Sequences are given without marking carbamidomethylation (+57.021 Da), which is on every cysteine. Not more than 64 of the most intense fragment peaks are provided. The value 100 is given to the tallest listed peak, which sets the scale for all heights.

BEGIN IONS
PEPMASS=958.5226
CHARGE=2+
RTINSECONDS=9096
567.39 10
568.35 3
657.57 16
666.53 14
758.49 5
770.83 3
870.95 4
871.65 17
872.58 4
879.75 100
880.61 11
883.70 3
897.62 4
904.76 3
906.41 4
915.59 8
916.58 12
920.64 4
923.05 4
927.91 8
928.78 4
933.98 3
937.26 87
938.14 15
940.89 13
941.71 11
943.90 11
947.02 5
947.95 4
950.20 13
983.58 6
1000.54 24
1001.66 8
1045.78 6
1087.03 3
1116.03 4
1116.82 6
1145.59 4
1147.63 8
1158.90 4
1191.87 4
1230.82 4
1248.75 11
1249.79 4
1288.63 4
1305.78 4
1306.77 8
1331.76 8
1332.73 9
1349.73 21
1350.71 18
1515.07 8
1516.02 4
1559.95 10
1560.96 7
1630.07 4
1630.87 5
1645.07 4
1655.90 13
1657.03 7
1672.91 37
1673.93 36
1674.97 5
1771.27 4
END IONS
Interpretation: (+43.01)-DVMNRVLEFTTPLLPK (80%)
Assigned peaks: 567.39 [y5], 916.58 [y8], 1045.78 [y9], 879.75 [y15++], 758.49 [b6], 871.65 [b7], 1000.54 [b8], 1147.63 [b9], 1248.75 [b10], 1349.73 [b11], 1559.95 [b13], 1672.91 [b14], 983.58 [b8-NH3], 1331.76 [b11-H2O], 1332.73 [b11-NH3], 1655.90 [b14-NH3], 568.35 [y5 isotope], 872.58 [b7 isotope], 1001.66 [b8 isotope], 1249.79 [b10 isotope], 1350.71 [b11 isotope], 1560.96 [b13 isotope], 1657.03 [b14-NH3 isotope], 1673.93 [b14 isotope]

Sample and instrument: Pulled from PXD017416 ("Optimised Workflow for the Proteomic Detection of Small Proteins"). The analysed material came from Bacillus subtilis subsp. subtilis str. 168. Conditions of this sample: strain: 168 trp+; material: cells; extract: Lys-C digest; method: LTQ Orbitrap Elite, CID. Fragmentation | CID. Expect fragment mass errors of up to 0.5 m/z.